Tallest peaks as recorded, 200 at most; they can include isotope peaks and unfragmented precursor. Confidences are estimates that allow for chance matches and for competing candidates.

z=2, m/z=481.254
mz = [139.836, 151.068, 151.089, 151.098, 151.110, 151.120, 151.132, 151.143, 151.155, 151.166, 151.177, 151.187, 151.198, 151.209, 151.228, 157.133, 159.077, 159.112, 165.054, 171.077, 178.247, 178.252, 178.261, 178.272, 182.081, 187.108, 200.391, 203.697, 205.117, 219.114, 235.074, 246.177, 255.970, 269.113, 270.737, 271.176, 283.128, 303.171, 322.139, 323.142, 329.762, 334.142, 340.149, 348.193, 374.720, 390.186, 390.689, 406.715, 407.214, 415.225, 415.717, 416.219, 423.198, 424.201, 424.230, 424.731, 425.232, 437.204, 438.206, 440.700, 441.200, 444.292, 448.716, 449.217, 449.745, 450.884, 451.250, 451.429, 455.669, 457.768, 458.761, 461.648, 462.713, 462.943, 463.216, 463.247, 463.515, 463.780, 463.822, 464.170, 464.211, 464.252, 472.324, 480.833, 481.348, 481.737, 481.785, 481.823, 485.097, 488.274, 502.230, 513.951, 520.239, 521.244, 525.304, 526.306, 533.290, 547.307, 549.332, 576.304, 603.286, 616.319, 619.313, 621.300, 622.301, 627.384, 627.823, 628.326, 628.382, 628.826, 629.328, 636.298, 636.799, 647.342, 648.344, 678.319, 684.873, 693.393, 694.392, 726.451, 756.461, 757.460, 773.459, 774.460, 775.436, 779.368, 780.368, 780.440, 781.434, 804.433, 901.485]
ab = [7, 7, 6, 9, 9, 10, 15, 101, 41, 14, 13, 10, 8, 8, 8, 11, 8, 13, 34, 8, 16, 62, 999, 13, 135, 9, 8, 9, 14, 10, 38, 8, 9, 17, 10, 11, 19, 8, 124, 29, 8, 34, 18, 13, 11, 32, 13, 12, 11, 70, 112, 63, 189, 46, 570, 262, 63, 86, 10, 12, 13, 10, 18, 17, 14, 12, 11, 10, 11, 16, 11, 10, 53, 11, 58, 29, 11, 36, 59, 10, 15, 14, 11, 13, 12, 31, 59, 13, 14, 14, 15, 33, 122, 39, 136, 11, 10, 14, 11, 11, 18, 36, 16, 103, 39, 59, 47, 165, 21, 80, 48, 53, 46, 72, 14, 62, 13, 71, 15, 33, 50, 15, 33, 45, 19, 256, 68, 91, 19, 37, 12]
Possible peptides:
  DAKPLPASY	99%
Monoisotopic mass: 960.4916 Da
Share of listed intensity explained: 14%
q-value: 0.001
Species: Homo sapiens
Neutral mass: 960.493 Da
Stretches of unproven order: D1-A2, P4-L5
Assigned peaks: 182.081 y1; 269.113 y2; 340.149 y3; 437.204 y4; 647.342 y6; 775.436 y7; 525.304 b5; 693.393 b7; 322.139 y3-H2O; 415.225 y8-NH3^2; 303.171 b6-NH3^2; 159.077 a2; 323.142 y3-H2O 13C; 438.206 y4 13C; 526.306 b5 13C; 648.344 y6 13C; 694.392 b7 13C
Another precursor seems to contribute: HGIDPTGTY (2+), giving 283.128 y2; 423.198 b4; 441.200 y4; 621.300 b6; 678.319 b7; 779.368 b8

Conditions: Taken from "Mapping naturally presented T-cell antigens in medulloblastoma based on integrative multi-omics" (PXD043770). The sample originates from Homo sapiens. Protease treatment was omitted before the peptides were measured. Instrument = Orbitrap Fusion Lumos; fragmentation = CID.